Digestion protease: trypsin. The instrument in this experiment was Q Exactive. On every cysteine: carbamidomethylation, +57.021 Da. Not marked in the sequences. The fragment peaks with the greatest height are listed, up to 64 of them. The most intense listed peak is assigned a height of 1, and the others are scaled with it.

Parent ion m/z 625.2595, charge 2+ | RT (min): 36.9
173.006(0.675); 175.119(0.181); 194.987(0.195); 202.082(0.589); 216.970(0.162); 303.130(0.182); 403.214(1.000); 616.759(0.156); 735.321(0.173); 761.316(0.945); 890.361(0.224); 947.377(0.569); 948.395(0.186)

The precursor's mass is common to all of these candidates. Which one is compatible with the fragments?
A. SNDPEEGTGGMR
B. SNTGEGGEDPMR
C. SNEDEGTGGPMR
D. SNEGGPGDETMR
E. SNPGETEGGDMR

The answer is B. Matches (b and y ions) = 2 for A, 7 for B, 3 for C, 2 for D and 2 for E.

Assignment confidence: 0.99
Peak annotations: y1 = 175.119; b2 = 202.082; b3 = 303.130; y3 = 403.214; y7 = 761.316; y8 = 890.361; y9 = 947.377